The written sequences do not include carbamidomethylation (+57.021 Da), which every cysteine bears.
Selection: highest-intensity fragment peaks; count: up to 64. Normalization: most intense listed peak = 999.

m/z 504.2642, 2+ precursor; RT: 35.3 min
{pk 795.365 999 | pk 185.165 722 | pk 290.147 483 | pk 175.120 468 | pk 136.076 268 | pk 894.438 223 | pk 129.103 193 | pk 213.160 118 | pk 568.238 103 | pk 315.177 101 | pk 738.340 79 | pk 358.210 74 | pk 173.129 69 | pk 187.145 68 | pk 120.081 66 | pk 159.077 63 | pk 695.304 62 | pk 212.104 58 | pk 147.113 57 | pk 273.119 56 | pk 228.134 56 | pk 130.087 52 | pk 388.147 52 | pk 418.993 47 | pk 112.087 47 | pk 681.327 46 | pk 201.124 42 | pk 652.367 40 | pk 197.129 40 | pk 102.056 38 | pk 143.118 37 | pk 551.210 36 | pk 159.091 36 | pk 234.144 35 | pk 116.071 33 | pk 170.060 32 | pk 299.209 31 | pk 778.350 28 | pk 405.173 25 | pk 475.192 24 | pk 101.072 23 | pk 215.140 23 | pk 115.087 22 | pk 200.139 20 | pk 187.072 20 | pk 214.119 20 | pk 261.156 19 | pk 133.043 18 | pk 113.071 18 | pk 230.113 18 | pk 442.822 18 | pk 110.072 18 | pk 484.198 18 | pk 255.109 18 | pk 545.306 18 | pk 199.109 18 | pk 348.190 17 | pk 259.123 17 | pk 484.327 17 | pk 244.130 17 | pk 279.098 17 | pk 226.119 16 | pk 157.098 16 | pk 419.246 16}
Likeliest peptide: IVGGIYDDR
Match confidence: 0.99
Monoisotopic mass: 1006.5084 Da; Intensity explained: 73%; Bonds covered: 8 of 8
Assigned peaks: y1 +R at 175.12, y2 +D at 290.15, y3 +D at 405.17, y4 +Y at 568.24, y5 +I at 681.33, y6 +G at 738.34, y7 +G at 795.37, y8 +V at 894.44, b2 +IV at 213.16, y2-NH3 at 273.12, y3-NH3 at 388.15, y4-NH3 at 551.21, a2 at 185.17, int(VG-CO) at 129.10, int(VG) at 157.10, int(VGG) at 214.12, int(GGI) at 228.13, int(YD) at 279.10, immonium R-NH3 at 112.09, immonium Y at 136.08

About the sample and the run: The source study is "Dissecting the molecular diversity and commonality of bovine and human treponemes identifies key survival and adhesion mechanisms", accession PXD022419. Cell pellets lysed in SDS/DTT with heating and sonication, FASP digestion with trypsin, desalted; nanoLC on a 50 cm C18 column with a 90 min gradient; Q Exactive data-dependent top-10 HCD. Sample conditions: organism: Treponema sp. T19; material: cell pellet. The sample was digested using trypsin. MS/MS acquired on Q Exactive.